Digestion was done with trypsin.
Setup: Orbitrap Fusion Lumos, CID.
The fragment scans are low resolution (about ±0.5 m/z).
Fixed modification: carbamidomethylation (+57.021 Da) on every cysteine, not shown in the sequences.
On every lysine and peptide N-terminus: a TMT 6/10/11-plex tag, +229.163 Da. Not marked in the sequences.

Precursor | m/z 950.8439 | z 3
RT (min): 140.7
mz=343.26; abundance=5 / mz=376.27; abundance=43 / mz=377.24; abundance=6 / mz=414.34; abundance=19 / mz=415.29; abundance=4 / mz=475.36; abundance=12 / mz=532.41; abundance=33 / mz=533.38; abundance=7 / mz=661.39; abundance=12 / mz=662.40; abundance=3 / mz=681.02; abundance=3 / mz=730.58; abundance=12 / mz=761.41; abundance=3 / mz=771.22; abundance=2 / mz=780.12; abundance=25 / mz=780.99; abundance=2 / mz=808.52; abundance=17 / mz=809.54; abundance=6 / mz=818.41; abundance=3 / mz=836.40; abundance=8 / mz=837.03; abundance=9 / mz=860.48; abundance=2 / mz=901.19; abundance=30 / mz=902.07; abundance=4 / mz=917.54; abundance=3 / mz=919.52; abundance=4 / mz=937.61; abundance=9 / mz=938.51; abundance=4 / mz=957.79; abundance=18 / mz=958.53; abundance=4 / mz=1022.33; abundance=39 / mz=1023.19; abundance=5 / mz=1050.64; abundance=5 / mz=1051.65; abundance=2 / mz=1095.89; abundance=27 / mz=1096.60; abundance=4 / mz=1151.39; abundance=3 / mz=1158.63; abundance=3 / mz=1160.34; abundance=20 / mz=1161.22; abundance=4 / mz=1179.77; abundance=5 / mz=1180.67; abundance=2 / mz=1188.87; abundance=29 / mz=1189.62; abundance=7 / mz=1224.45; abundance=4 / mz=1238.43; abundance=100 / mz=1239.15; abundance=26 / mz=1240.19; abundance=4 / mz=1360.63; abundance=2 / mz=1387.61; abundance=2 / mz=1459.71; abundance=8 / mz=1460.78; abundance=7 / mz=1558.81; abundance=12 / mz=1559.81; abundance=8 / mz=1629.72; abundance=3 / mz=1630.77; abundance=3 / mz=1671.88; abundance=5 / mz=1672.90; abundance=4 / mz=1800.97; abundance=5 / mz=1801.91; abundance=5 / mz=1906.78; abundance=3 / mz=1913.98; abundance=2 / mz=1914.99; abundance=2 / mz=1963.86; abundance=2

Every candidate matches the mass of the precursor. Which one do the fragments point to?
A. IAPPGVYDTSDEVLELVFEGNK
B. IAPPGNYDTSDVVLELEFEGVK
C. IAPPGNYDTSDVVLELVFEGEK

Candidate B: IAPPGNYDTSDVVLELEFEGVK. In terms of matched b and y ions, the counts are 3 for A, 17 for B and 13 for C.

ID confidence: firm, 99%
Fragment annotation: 343.26 = b1+, 376.27 = y1+, 377.24 = y1+ 13C, 414.34 = b2+, 415.29 = b2+ 13C, 475.36 = y2+, 532.41 = y3+, 533.38 = y3+ 13C, 661.39 = y4+, 662.40 = y4+ 13C, 681.02 = b11++, 730.58 = b12++, 761.41 = b6-H2O+, 780.12 = b13++, 808.52 = y5+, 809.54 = y5+ 13C, 836.40 = b14++, 901.19 = b15++, 919.52 = y6-H2O+, 937.61 = y6+, 938.51 = y6+ 13C, 957.79 = b16++, 1022.33 = b17++, 1050.64 = y7+, 1051.65 = y7+ 13C, 1095.89 = b18++, 1158.63 = b9+, 1160.34 = b19++, 1188.87 = b20++, 1238.43 = b21++, 1360.63 = b11+, 1459.71 = b12+, 1460.78 = b12+ 13C, 1558.81 = b13+, 1559.81 = b13+ 13C, 1671.88 = b14+, 1672.90 = b14+ 13C, 1800.97 = b15+, 1801.91 = b15+ 13C, 1913.98 = b16+, 1914.99 = b16+ 13C